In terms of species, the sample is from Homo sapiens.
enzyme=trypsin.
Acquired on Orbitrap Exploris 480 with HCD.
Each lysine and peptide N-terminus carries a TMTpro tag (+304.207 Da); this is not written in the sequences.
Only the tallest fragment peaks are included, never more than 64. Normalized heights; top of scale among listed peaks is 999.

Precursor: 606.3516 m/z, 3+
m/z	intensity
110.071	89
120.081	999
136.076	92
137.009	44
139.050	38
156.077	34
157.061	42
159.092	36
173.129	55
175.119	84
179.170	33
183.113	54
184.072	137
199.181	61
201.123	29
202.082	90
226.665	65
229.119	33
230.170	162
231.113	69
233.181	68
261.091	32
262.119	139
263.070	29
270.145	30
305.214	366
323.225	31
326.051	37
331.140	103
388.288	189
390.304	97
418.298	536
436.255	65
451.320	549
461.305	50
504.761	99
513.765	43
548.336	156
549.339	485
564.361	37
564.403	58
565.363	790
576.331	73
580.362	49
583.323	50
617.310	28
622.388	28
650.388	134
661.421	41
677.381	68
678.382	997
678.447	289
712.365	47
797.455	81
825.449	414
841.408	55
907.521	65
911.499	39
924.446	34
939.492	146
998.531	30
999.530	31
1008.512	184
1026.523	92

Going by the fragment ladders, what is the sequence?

At charge 3+, a precursor m/z of 606.3516 gives a neutral mass of 1816.033 Da.

The y ladder begins at 19.018 (water plus a proton) and is read from the C-terminus:
y1 451.320: +432.302 = K(+304.21)
y2 565.363: +114.043 = N
y3 678.447: +113.084 = L/I
Step from the last y ion to MH+: 1138.59 = a gap of unknown composition

For the b series, read from the N-terminus and start from a proton (1.007):
b1 418.298: +417.291 = L/I with the terminal +304.21
b2 549.339: +131.041 = M
b3 678.382: +129.043 = E
b4 825.449: +147.067 = F
b5 939.492: +114.043 = N
b6 1026.523: +87.031 = S

Given the precursor mass, the b ion at 1026.523 and the y ion at 678.447 break bonds that are 113.08 apart: L/I

Record: peptide LMEFNSLINK, matched; mass 1816.041 Da, calculated. Note that the steps do not separate L from I.

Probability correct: 99%
Fragment assignments: F immonium = 120.081, b3 = 678.382, y2 = 565.363, y1 = 451.320, b1 = 418.298, b2 = 549.339, b4 = 825.449, whole tag = 305.214, y3 = 678.447, b6-H2O = 1008.512, y2-NH3 = 548.336, b5 = 939.492, int. FN = 262.119, int. NS-H2O = 184.072, a3 = 650.388, a1 = 390.304, b6 = 1026.523, int. NS = 202.082, a4 = 797.455, int. SL-CO = 173.129, int. SL-H2O = 183.113, y3-NH3 = 661.421, a5 = 911.499, int. ME = 261.091, a6 isotope = 999.530, a6 = 998.531, int. SL = 201.123